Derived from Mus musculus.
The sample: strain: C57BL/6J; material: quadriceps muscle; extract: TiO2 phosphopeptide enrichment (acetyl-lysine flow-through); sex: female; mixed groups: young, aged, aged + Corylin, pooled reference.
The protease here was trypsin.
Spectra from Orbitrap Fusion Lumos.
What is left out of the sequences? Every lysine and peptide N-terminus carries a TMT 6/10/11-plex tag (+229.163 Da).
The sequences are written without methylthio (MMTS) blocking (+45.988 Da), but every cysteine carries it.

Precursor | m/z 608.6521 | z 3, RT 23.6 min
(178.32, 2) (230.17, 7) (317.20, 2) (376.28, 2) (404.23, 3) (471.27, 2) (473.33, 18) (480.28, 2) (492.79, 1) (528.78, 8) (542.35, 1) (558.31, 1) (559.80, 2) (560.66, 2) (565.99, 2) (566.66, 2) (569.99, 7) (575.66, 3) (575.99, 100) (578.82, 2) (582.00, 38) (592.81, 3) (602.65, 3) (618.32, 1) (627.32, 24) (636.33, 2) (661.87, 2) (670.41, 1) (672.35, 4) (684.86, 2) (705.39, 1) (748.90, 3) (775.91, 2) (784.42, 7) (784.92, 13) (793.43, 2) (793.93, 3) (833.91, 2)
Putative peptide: SSPGNLRDQS[+79.9663]PK (99%)
PTMs: phosphorylation on S10
Formula: C68[13C]8H129N20[15N]2O27P
Calculated mass: 1822.9344 Da
Mass error: +0.0 ppm
Intensity explained: 65%
Cleavages seen: 9 of 11
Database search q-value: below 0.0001
Measured neutral mass: 1822.934 Da
Order taken from the database: P3-G4, L6-R7
Peak identities:
m/z 230.17: intact tag
m/z 317.20: b1
m/z 376.28: y1
m/z 404.23: b2
m/z 471.27: b7++
m/z 473.33: y2
m/z 528.78: b8++
m/z 542.35: y3-H3PO4
m/z 558.31: b4
m/z 575.99: precursor-H3PO4+++
m/z 592.81: b9++
m/z 602.65: precursor-H2O+++
m/z 627.32: b10-H3PO4++
m/z 661.87: y10-H3PO4++
m/z 670.41: y4-H3PO4
m/z 672.35: b5
m/z 705.39: y11-H3PO4++